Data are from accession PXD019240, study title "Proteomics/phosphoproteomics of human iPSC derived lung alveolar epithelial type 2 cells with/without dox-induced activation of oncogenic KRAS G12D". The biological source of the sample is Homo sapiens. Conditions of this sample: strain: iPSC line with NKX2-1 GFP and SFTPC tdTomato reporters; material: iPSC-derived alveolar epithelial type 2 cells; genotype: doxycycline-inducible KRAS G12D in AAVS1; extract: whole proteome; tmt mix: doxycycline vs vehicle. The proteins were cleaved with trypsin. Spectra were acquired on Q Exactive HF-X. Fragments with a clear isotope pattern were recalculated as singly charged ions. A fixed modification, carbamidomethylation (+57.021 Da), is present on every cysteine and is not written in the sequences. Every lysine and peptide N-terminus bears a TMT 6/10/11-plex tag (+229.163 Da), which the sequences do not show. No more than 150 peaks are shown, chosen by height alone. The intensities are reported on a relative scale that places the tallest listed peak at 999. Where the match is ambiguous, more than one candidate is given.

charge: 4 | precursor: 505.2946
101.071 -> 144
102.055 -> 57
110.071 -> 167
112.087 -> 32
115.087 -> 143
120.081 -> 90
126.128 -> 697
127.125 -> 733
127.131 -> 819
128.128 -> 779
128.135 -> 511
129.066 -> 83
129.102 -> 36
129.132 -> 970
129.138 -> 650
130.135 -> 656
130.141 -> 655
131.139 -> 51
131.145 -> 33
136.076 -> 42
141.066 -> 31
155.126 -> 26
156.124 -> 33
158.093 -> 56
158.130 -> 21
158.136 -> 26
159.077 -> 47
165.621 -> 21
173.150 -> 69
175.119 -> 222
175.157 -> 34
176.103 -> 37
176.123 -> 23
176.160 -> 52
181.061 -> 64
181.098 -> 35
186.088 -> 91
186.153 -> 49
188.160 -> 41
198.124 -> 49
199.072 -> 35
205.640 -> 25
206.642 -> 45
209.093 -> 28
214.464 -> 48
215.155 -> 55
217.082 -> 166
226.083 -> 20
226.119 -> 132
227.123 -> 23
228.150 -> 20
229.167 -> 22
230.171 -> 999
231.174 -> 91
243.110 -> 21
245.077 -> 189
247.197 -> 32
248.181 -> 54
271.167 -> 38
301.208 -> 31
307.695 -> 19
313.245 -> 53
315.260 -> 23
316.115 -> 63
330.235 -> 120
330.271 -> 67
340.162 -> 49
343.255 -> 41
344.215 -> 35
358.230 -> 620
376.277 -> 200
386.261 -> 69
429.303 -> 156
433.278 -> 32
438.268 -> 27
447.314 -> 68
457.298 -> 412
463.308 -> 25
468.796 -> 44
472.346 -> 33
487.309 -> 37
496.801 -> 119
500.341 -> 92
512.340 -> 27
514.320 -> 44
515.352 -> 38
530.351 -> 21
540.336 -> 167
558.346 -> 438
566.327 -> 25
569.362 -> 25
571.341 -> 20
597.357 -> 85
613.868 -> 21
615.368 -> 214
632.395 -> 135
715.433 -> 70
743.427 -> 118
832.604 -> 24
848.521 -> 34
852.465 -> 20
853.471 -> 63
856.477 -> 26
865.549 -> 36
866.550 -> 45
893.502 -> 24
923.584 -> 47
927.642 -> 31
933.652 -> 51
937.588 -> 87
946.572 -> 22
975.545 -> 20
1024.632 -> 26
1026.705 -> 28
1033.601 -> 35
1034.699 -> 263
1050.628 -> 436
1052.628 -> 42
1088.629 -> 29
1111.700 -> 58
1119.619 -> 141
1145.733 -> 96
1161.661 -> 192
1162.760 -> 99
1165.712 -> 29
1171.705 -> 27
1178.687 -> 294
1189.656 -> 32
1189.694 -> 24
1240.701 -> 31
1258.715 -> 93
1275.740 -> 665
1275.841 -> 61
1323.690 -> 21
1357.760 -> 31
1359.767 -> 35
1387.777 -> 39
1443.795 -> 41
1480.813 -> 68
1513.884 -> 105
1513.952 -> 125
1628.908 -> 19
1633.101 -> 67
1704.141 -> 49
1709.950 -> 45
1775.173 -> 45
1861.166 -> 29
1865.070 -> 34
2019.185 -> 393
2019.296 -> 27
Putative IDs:
- QVTGQPQNASFVKR (99%)
PTMs: only the fixed ones | Formula: C83[13C]8H150N24[15N]2O25 | Error: +0.9 ppm | Backbone bonds with an ion: 10 of 13 | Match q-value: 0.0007 | Protein's organism: Homo sapiens | Precursor neutral mass: 2017.149 Da
Annotated peaks:
101.071 immonium Q
112.087 immonium R-NH3
120.081 immonium F
126.128 tag reporter
127.125 tag reporter
127.131 tag reporter
128.128 tag reporter
128.135 tag reporter
129.132 tag reporter
129.138 tag reporter
130.135 tag reporter
130.141 tag reporter
131.139 tag reporter
131.145 tag reporter
141.066 int. TG-H2O
158.093 y1-NH3
159.077 int. TG
175.119 y1
176.123 y1 13C
186.088 int. GQ
198.124 int. QP-CO
226.119 int. QP
227.123 int. QP 13C
230.171 whole tag
231.174 whole tag 13C
243.110 int. QN
330.235 a1
340.162 int. PQN
358.230 b1
429.303 a2
433.278 y5++
457.298 b2
468.796 y6++
515.352 y2-NH3
530.351 a3
540.336 b3-H2O
558.346 b3
597.357 b4-H2O
615.368 b4
715.433 a5
743.427 b5
848.521 y5-NH3
865.549 y5
1033.601 y7-NH3
1050.628 y7
1161.661 y8-NH3
1178.687 y8
1258.715 y9-NH3
1275.740 y9
1443.795 y11-NH3